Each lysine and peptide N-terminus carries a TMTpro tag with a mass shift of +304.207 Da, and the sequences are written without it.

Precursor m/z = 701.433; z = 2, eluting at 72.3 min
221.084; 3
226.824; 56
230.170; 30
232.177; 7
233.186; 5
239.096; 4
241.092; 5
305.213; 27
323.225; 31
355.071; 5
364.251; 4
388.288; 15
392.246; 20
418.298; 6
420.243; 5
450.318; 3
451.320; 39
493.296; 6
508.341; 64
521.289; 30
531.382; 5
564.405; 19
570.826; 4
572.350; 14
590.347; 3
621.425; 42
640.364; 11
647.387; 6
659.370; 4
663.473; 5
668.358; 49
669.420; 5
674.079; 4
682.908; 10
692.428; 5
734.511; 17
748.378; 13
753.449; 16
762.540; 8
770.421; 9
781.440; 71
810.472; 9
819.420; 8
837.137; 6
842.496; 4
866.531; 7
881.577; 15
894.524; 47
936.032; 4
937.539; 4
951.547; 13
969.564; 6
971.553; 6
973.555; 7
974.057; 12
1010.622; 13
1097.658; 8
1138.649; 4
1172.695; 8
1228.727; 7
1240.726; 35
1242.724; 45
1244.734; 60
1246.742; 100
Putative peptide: SEFLLGK
Assignment confidence: 99%
Modifications: only the fixed ones
Chemical formula: C53[13C]14H110N10[15N]4O17
Calculated mass: 1400.8524 Da
Matched intensity: 45%
Bonds covered: 6 of 6
Residues the ladder does not order: none
Peak annotations: 305.213 cleaved tag, 364.251 a1, 392.246 b1, 451.320 y1, 493.296 a2, 508.341 y2, 521.289 b2, 621.425 y3, 640.364 a3, 668.358 b3, 692.428 precursor-H2O++, 734.511 y4, 753.449 a4, 781.440 b4, 866.531 a5, 881.577 y5, 894.524 b5, 951.547 b6, 1010.622 y6

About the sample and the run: The digest was prepared with trypsin. The spectra were recorded on Orbitrap Fusion Lumos.